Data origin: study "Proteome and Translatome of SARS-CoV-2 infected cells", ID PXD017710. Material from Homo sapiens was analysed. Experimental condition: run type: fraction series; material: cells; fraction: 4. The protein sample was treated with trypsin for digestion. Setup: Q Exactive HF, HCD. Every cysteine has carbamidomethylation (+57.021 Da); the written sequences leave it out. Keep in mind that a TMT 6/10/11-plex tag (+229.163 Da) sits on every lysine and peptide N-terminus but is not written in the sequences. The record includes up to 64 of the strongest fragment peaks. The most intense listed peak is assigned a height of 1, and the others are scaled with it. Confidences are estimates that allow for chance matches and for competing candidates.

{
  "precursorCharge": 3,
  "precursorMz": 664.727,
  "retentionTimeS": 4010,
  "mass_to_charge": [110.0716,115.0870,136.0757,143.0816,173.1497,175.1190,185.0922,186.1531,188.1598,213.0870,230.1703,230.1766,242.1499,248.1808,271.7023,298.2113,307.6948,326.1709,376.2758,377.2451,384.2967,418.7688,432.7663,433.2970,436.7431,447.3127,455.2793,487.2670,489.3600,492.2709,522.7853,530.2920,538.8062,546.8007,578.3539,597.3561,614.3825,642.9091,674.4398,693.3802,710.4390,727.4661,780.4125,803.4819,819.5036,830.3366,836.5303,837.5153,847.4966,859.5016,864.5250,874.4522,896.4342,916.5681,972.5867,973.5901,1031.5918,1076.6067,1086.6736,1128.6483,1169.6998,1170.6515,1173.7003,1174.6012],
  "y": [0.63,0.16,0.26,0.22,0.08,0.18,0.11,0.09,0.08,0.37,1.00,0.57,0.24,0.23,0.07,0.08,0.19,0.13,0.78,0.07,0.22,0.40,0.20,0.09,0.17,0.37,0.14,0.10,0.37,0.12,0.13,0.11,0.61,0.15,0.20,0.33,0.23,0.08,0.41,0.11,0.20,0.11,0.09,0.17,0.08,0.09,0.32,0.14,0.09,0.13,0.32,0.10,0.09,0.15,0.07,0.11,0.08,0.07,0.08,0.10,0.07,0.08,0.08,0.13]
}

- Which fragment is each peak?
  376.2758  y1 +K
489.3600  y2 +L
674.4398  y4 +GQ
803.4819  y5 +E
916.5681  y6 +L
1031.5918  y7 +D
1128.6483  y8 +P
614.3825  b3 +LRD
307.6948  b3 2+
727.4661  b4 +L
864.5250  b5 +H
432.7663  b5 2+
1076.6067  b7 +PD
538.8062  b7 2+
597.3561  b3-NH3
710.4390  b4-NH3
847.4966  b5-NH3
530.2920  b7-NH3 2+
836.5303  a5
326.1709  internal PDL
110.0716  immonium H
230.1703  tag ion

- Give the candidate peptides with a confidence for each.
  LRDLHPDLEGQLK
Conf.: 99%
Alternative assignments: none

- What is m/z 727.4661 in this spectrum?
  Peak m/z 727.4661 -> b4: the first 4 residues (LRDL), charge 1+.

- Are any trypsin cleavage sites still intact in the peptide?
  The missed-cleavage count is 1, with no cut after R2.

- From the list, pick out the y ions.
  y1, y2, y4, y5, y6, y7 and y8.